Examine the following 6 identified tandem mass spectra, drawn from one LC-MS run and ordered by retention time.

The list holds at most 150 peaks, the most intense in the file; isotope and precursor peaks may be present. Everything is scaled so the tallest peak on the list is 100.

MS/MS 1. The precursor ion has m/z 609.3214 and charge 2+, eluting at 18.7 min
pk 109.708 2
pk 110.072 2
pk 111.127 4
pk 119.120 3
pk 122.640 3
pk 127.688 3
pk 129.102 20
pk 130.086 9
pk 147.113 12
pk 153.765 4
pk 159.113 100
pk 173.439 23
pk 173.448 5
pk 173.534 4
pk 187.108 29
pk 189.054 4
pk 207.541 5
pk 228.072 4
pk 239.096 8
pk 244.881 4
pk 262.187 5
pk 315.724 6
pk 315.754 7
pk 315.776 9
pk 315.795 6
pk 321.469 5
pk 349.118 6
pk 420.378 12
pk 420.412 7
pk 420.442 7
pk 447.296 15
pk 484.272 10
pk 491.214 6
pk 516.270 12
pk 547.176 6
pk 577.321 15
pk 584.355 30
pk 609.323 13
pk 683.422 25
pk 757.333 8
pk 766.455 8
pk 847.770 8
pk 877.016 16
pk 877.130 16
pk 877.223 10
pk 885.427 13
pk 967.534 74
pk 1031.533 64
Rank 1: SVSNM[+15.9949]VHTAKK
Certainty: 99%
Ion assignments:
y(1): 147.113
y(4): 447.296
y(5): 584.355
y(6): 683.422
y(9): 1031.533
y(9)(2+): 516.270
b(2): 187.108
y(1)-H2O: 129.102
y(1)-NH3: 130.086
y(7)-CH4SO: 766.455
y(9)-CH4SO: 967.534
y(9)-CH4SO(2+): 484.272
a(2): 159.113
precursor-CH4SO(2+): 577.321
precursor(2+): 609.323
internal SNM[+15.9949]: 349.118
imm H: 110.072

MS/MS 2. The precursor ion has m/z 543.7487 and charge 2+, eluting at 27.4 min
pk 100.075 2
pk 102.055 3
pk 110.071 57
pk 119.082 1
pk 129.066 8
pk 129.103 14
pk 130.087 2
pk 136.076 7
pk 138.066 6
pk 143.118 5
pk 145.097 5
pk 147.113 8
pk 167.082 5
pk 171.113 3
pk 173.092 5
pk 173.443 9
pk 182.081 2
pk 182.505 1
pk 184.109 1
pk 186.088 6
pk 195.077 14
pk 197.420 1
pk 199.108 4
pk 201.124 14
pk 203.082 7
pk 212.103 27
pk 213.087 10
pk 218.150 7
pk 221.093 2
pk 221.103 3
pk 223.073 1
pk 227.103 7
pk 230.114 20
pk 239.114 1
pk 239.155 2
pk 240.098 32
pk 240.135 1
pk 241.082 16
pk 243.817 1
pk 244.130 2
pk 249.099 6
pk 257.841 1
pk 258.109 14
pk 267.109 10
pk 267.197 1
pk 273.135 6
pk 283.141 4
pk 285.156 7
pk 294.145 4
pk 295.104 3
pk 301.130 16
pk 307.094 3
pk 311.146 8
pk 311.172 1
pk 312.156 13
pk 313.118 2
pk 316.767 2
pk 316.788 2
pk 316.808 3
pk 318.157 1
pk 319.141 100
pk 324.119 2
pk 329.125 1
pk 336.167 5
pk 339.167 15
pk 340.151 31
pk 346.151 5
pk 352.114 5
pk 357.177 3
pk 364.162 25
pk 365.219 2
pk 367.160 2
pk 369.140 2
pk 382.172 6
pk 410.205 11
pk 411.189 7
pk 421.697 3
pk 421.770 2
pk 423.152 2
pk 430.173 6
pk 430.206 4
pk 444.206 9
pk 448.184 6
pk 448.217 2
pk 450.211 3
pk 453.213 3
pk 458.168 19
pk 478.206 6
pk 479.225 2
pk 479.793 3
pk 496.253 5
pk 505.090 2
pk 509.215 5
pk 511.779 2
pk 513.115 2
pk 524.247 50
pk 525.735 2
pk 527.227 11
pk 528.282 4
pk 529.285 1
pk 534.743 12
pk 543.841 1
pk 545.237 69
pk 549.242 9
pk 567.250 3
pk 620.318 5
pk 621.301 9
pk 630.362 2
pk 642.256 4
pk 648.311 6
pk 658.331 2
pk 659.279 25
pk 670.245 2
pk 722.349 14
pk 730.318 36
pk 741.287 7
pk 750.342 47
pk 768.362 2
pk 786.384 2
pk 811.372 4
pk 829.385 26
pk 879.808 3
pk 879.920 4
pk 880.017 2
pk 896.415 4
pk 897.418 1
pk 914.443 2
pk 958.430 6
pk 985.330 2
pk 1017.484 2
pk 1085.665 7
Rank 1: QEVANPEHY
Certainty: 99%
Ion assignments:
y(1): 182.081
y(2): 319.141
y(3): 448.184
y(5): 659.279
y(6): 730.318
y(7): 829.385
y(8): 958.430
b(2): 258.109
b(3): 357.177
b(7): 768.362
b(8)(2+): 453.213
y(2)-H2O: 301.130
y(3)-H2O: 430.173
y(4)-H2O: 527.227
y(5)-NH3: 642.256
y(7)-H2O: 811.372
b(2)-H2O: 240.098
b(2)-NH3: 241.082
b(3)-H2O: 339.167
b(3)-NH3: 340.151
b(4)-H2O: 410.205
b(4)-NH3: 411.189
b(5)-H2O: 524.247
b(6)-H2O: 621.301
b(7)-H2O: 750.342
b(8)-H2O(2+): 444.206
a(2): 230.114
precursor-H2O(2+): 534.743
internal VA-CO: 143.118
internal VA: 171.113
internal NP-CO: 184.109
internal AN: 186.088
internal PE-CO: 199.108
internal NP: 212.103
internal PE: 227.103
internal EH-CO: 239.114
internal EH-H2O: 249.099
internal EH: 267.109
internal ANP: 283.141
internal VAN: 285.156
internal PEH-H2O: 346.151
internal PEH: 364.162
internal NPEH: 478.206
imm E: 102.055
imm H: 110.071
imm Y: 136.076

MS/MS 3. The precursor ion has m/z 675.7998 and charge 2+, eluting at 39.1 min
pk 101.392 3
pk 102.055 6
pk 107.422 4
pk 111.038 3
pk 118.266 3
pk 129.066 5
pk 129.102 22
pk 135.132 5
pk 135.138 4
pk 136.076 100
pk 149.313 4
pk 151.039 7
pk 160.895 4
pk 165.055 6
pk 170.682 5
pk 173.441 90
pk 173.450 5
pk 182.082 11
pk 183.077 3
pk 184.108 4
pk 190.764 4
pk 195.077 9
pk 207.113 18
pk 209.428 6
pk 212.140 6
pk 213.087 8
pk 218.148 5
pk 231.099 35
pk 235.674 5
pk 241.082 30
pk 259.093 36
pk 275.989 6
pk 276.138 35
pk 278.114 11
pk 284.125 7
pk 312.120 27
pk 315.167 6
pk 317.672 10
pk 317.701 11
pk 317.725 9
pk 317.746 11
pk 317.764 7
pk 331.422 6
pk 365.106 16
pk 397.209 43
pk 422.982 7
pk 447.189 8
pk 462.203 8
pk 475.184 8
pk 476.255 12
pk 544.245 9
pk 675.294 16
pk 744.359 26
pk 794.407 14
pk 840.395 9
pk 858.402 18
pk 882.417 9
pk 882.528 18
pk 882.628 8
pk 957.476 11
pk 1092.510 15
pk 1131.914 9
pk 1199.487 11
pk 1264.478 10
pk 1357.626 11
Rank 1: EEAYNSLM[+15.9949]KSY
Certainty: 99%
Ion assignments:
y(1): 182.082
y(3): 397.209
y(4): 544.245
y(6): 744.359
y(7): 858.402
y(9): 1092.510
b(2): 259.093
y(7)-CH4SO: 794.407
y(7)-H2O: 840.395
b(2)-H2O: 241.082
b(3)-H2O: 312.120
b(4)-H2O: 475.184
a(1): 102.055
a(2): 231.099
internal M[+15.9949]K: 276.138
internal YN: 278.114
internal NSL: 315.167
internal NSLM[+15.9949]: 462.203
internal SLM[+15.9949]K: 476.255
imm Y: 136.076

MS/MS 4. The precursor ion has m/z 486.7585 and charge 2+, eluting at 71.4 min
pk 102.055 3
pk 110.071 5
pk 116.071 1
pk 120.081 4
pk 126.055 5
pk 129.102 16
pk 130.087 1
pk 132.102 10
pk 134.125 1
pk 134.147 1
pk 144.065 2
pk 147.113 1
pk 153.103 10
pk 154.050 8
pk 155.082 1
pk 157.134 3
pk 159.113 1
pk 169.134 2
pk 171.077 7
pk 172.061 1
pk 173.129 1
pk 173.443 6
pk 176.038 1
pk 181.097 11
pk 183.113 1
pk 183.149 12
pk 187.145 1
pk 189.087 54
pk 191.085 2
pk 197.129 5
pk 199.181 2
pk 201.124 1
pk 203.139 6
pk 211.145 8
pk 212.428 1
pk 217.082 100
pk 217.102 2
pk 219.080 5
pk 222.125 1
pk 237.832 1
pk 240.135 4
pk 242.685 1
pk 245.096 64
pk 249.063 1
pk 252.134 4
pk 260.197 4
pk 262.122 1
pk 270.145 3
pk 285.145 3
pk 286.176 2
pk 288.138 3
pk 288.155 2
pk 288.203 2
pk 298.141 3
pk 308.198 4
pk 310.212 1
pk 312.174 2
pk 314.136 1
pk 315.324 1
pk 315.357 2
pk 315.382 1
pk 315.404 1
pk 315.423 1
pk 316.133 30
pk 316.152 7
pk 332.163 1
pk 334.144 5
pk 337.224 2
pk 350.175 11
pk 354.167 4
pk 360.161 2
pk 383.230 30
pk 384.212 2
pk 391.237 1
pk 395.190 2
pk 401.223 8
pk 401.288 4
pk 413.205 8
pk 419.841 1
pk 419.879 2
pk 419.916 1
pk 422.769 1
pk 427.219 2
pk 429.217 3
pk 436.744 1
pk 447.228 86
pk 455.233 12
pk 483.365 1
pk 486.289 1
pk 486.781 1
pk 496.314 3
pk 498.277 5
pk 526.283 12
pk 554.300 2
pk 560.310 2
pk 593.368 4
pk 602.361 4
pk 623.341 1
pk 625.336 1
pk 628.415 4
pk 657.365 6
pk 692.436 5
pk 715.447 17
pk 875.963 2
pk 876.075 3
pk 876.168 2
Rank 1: SEVPLPM[+15.9949]AI
Certainty: 99%
Ion assignments:
y(1): 132.102
y(2): 203.139
y(3): 350.175
y(4): 447.228
y(5): 560.310
y(6): 657.365
b(2): 217.082
b(3): 316.152
b(4): 413.205
b(5): 526.283
b(6): 623.341
y(3)-CH4SO: 286.176
y(3)-H2O: 332.163
y(4)-CH4SO: 383.230
y(4)-H2O: 429.217
y(5)-CH4SO: 496.314
y(6)-CH4SO: 593.368
y(7)-CH4SO: 692.436
b(3)-H2O: 298.141
b(4)-H2O: 395.190
a(2): 189.087
a(3): 288.155
internal VP-CO: 169.134
internal PL-CO: 183.149
internal M[+15.9949]A-CO: 191.085
internal VP: 197.129
internal PL: 211.145
internal PM[+15.9949]-CO: 217.102
internal M[+15.9949]A: 219.080
internal PM[+15.9949]: 245.096
internal PLP: 308.198
internal VPL: 310.212
internal PM[+15.9949]A: 316.133
internal PLPM[+15.9949]: 455.233
imm E: 102.055

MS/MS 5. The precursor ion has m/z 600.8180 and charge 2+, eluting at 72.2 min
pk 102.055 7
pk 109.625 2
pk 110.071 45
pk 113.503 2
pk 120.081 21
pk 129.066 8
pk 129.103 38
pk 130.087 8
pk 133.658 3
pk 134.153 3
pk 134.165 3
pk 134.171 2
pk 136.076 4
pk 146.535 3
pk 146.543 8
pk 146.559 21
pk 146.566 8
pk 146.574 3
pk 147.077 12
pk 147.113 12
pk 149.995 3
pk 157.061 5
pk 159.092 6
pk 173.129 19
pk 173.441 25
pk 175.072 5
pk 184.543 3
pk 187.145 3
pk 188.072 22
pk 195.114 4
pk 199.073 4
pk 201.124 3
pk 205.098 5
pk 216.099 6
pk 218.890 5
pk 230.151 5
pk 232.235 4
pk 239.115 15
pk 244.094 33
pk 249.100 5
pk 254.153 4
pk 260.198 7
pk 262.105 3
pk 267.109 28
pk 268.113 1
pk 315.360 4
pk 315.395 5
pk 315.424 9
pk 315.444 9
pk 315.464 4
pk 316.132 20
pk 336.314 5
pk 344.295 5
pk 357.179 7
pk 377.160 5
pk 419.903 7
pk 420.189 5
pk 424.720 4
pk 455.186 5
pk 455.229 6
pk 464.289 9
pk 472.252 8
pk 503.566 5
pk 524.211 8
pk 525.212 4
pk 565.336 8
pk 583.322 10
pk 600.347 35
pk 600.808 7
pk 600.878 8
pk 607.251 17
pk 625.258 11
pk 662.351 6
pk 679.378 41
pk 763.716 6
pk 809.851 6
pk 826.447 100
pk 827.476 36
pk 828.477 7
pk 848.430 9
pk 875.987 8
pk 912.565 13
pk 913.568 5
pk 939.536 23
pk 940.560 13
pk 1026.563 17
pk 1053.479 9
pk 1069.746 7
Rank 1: SSSLFNTGFLK
Certainty: 99%
Ion assignments:
y(1): 147.113
y(2): 260.198
y(4): 464.289
y(5): 565.336
y(6): 679.378
y(7): 826.447
y(8): 939.536
y(9): 1026.563
b(2): 175.072
b(3): 262.105
y(1)-H2O: 129.103
y(1)-NH3: 130.087
y(6)-NH3: 662.351
b(2)-H2O: 157.061
b(3)-H2O: 244.094
b(4)-H2O: 357.179
a(2): 147.077
internal FNTG: 420.189
imm F: 120.081

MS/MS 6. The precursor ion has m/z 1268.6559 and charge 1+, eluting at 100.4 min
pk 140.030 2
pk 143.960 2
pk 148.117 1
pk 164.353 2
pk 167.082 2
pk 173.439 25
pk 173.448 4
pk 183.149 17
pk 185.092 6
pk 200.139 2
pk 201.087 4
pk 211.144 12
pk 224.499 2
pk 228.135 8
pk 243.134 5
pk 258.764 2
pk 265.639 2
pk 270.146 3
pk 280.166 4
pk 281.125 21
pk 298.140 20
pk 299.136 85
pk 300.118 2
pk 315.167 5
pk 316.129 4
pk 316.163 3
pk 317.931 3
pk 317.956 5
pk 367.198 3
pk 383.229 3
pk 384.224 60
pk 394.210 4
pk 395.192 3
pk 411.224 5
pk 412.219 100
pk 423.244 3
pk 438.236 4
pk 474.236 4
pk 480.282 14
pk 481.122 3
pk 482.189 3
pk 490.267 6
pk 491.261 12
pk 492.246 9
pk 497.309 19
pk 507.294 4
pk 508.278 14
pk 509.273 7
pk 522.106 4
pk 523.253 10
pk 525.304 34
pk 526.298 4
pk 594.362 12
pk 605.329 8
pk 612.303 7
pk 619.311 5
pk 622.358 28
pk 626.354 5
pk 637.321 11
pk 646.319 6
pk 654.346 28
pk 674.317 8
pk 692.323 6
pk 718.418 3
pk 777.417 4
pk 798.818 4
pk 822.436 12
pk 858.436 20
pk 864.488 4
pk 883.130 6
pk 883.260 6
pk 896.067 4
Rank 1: AEPLPSNILEW
Certainty: 90%
Ion assignments:
y(7): 858.436
b(2): 201.087
b(3): 298.140
b(4): 411.224
b(5): 508.278
b(8): 822.436
y(2)-H2O: 316.129
b(5)-H2O: 490.267
b(7)-NH3: 692.323
a(3): 270.146
a(4): 383.229
a(5): 480.282

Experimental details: The sample under study is from Homo sapiens. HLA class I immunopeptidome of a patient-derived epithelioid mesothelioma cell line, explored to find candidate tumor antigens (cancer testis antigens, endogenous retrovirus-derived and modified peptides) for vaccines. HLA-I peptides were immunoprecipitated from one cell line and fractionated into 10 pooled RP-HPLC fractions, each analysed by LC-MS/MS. Enzyme field: none; sample not digested. The mass spectrometer used for acquisition was Orbitrap Fusion.